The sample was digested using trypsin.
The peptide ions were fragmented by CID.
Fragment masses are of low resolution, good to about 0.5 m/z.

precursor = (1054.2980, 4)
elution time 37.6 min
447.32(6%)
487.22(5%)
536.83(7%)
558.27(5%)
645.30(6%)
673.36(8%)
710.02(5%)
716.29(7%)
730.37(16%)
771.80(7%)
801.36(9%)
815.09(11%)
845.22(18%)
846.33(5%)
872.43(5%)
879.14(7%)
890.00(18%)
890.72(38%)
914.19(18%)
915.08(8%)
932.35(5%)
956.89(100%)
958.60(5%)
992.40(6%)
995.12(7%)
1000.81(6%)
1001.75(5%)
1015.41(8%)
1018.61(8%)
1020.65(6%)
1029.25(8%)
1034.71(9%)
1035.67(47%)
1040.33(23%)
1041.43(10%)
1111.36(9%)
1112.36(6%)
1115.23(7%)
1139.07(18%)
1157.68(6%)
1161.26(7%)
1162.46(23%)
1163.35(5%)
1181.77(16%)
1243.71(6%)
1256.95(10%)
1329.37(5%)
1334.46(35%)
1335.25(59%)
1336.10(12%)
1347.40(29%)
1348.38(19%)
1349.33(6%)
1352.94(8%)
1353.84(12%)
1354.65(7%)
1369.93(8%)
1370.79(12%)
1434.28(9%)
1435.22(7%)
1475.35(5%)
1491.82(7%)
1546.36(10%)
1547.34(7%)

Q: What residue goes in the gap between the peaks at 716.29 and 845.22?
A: A residue mass of 129.04, that of glutamate (E), matches the observed gap of 128.93.

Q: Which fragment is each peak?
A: 447.32 y2, 487.22 b3, 645.30 b5, 673.36 y4, 716.29 b6, 730.37 y5, 801.36 y6, 845.22 b7, 846.33 b7 M+1, 872.43 y7, 890.00 y20³⁺, 914.19 b8-H2O, 915.08 b8-H2O M+1, 932.35 b8, 956.89 y23³⁺, 1015.41 b9-H2O, 1035.67 b21-H2O²⁺ or b26³⁺, 1040.33 y9, 1041.43 y9 M+1, 1111.36 y10, 1112.36 y10 M+1, 1161.26 b11, 1162.46 b31³⁺, 1329.37 b13-H2O, 1334.46 y20²⁺, 1347.40 b13, 1348.38 b13 M+1, 1434.28 y23²⁺, 1475.35 b15, 1491.82 y24²⁺, 1546.36 b16, 1547.34 b16 M+1

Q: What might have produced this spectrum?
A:
1. [TMT6plex]-AGEASAESTGAADGAAPEEGEAK[TMT6plex]K[TMT6plex]TEAPAAAGPEAK[TMT6plex] 99%

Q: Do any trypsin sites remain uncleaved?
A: Total missed: 2 (after K23 and K24).

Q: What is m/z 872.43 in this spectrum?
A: Ion y7 is the peak at m/z 872.43: the last 7 residues (AAGPEAK), charge 1+.

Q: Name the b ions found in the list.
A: b3, b5, b6, b7, b8, b11, b13, b15, b16 and b31.